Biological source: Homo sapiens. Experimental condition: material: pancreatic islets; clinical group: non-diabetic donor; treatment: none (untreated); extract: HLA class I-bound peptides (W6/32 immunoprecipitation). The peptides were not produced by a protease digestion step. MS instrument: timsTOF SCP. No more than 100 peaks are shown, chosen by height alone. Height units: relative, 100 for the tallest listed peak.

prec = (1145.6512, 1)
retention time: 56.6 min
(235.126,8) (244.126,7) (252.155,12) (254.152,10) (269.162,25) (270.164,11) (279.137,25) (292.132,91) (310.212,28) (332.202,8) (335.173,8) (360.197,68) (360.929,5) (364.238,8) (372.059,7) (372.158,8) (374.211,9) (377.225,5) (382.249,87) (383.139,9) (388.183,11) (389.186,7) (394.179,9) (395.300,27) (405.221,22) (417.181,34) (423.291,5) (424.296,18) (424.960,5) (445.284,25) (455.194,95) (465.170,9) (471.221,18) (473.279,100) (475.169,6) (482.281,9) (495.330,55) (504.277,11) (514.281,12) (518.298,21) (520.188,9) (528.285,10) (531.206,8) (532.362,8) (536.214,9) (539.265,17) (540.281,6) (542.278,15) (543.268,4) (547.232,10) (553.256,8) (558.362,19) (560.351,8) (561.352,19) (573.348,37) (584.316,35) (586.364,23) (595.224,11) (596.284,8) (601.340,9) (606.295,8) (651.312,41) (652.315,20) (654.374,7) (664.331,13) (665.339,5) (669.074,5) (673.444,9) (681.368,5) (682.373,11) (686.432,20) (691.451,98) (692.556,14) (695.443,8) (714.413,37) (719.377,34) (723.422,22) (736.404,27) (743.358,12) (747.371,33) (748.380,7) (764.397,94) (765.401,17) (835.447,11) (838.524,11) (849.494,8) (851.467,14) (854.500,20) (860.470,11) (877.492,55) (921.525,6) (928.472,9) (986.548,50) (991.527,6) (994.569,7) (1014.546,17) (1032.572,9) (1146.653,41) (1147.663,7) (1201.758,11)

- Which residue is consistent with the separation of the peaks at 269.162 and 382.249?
  The separation is 113.087, consistent with leucine or isoleucine (L/I) at residue mass 113.084.

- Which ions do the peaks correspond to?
  473.279 int(YPVI), 691.451 y6, 455.194 b3, 764.397 b6, 292.132 b2, 382.249 y3, 360.197 int(YPV), 495.330 y4, 877.492 b7, 986.548 a8, 651.312 b5, 747.371 b6-NH3, 310.212 int(PVI), 736.404 a6, 269.162 y2, 854.500 y7, 652.315 b5 13C, 765.401 b6 13C, 1014.546 b8, 860.470 b7-NH3, 270.164 y2 13C, 849.494 a7, 364.238 y3-H2O, 560.351 int(PVIIH), 389.186 int(QYP), 748.380 b6-NH3 13C, 423.291 int(PVII)

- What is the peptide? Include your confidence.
  YQYPVIIHL
P(correct): 0.99

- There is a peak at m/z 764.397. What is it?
  Identity of m/z 764.397: b6 - the first 6 residues (YQYPVI), charge 1+.

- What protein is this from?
  Very long chain fatty acid elongase 1 (ELOVL1, Q9BW60), residues 227 to 235.

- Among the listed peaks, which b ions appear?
  b2, b3, b5, b6, b7 and b8.

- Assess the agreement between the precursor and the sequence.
  +13.8 ppm, based on a calculated m/z of 1145.6354.